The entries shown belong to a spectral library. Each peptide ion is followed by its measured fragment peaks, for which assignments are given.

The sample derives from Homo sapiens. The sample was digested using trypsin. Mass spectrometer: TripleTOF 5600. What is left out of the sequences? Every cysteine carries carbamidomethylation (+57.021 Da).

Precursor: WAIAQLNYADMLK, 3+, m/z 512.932
86.09; 65 [imm(L/I)] | 136.07; 40 [imm(Y)] | 159.09; 20 [imm(W)] | 228.13; 37 [int(LN)] | 230.13; 22 [a2+] | 258.12; 50 [b2+] | 260.19; 23 [y2+] | 285.65; 17 | 313.18; 20 [int(IAQ)] | 350.14; 17 |
371.21; 50 [b3+] | 391.23; 39 [y3+] | 425.21; 20 | 442.24; 37 [b4+] | 457.22; 33 | 459.26; 15 | 470.24; 17 | 470.27; 15 | 483.80; 18 | 506.26; 52 [y4+] |
506.28; 17 | 542.30; 19 [a5+] | 553.28; 50 [b5-NH3+] | 570.30; 63 [b5+] | 577.28; 18 | 577.30; 22 [y5+] | 577.31; 67 | 578.30; 30 | 666.36; 22 [b6-NH3+] | 740.35; 100 [y6+] |
740.39; 38 | 797.45; 18 | 837.38; 45 [y7-NH3+] | 854.41; 65 [y7+] | 854.45; 27 | 855.39; 18 | 865.38; 22 | 867.53; 33 | 950.48; 28 [y8-NH3+] | 967.51; 23
Match confidence: 99%